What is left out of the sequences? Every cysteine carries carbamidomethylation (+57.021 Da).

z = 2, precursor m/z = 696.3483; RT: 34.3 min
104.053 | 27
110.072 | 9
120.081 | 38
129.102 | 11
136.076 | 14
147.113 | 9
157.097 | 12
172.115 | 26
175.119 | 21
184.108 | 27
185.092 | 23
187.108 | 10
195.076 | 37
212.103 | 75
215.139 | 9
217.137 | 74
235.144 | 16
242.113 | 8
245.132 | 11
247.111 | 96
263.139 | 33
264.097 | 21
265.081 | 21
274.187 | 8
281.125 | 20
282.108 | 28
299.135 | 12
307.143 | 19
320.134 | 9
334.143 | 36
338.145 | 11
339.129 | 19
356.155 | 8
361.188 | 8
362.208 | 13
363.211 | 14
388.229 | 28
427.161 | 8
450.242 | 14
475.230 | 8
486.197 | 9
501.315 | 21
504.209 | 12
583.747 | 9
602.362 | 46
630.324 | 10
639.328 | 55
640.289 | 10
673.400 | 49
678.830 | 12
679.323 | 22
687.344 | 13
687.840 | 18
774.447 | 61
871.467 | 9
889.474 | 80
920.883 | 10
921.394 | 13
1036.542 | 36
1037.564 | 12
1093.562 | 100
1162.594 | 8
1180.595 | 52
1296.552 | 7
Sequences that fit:
- NPSGFDTATINVR	99%
PTMs: none
Chemical formula: C59H94N18O21
Calculated monoisotopic mass: 1390.6841 Da
Error: -1.5 ppm
Intensity explained: 61%
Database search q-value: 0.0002
Protein match: non-specific serine/threonine protein kinase (PSYICH_LOCUS4557, A0A9P0CR31)
Location: 6595-6607
Species: Psylliodes chrysocephalus
Neutral mass: 1390.682 Da
Annotated peaks: 175.12: y1, 274.19: y2, 388.23: y3, 501.32: y4, 602.36: y5, 673.40: y6, 774.45: y7, 889.47: y8, 1036.54: y9, 1093.56: y10, 1180.60: y11, 639.33: y12(2+), 212.10: b2, 299.14: b3, 356.16: b4, 871.47: y8-H2O, 1162.59: y11-H2O, 630.32: y12-H2O(2+), 195.08: b2-NH3, 281.13: b3-H2O, 282.11: b3-NH3, 338.15: b4-H2O, 339.13: b4-NH3, 486.20: b5-NH3, 184.11: a2, 687.34: precursor-H2O(2+), 687.84: precursor-NH3(2+), 157.10: PS-CO internal, 185.09: PS internal, 215.14: TI internal, 242.11: PSG internal, 504.21: PSGFD internal, 120.08: F immonium

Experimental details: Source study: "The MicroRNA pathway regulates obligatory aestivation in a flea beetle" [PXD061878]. The biological material was derived from Psylliodes chrysocephalus. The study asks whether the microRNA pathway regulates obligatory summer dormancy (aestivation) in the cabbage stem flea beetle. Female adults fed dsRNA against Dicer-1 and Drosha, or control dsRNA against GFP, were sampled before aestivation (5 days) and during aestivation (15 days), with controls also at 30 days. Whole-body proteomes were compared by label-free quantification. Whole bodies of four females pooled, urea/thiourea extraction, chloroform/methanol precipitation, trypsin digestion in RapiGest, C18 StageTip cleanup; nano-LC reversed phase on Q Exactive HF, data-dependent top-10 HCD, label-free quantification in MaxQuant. Sample details: material: whole body, adult females (pool of 4). Digest: trypsin. Peptide fragmentation: HCD.